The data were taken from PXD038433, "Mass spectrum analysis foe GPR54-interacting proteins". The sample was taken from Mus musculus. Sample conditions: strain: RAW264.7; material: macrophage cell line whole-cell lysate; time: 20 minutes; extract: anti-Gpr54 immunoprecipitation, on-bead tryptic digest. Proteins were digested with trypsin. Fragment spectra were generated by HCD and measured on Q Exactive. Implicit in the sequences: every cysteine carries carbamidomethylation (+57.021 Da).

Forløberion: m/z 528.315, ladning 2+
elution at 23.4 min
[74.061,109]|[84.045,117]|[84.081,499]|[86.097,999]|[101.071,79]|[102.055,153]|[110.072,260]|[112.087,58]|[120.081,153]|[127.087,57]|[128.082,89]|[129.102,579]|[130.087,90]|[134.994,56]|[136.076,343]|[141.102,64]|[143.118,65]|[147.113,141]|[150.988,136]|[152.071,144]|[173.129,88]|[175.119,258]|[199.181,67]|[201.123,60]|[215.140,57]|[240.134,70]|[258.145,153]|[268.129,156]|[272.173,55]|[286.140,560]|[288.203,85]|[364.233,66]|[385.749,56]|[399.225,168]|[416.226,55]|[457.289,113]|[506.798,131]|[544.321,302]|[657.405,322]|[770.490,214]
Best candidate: (+27.99)-GTVLLSGPRK
Reliability: fairly confident
Formula: C46H82N14O14 | Explained intensity: 65% | Backbone bonds with an ion: 5 of 9 | Taxon: Mus musculus | Precursor neutral mass: 1054.615 Da
Interpreted peaks:
[74.061,109] imm T|[84.045,117] unknown|[84.081,499] imm K-NH3|[86.097,999] imm L/I|[101.071,79] unknown|[102.055,153] unknown|[110.072,260] unknown|[112.087,58] imm R-NH3|[120.081,153] unknown|[127.087,57] unknown|[128.082,89] unknown|[129.102,579] y1-H2O|[130.087,90] y1-NH3|[134.994,56] unknown|[136.076,343] unknown|[141.102,64] unknown|[143.118,65] unknown|[147.113,141] y1|[150.988,136] unknown|[152.071,144] unknown|[173.129,88] internal-TV-CO|[175.119,258] unknown|[199.181,67] unknown|[201.123,60] internal-TV|[215.140,57] unknown|[240.134,70] unknown|[258.145,153] a3|[268.129,156] b3-H2O|[272.173,55] unknown|[286.140,560] b3|[288.203,85] unknown|[364.233,66] unknown|[385.749,56] y7^2|[399.225,168] b4|[416.226,55] unknown|[457.289,113] y4|[506.798,131] unknown|[544.321,302] y5|[657.405,322] y6|[770.490,214] y7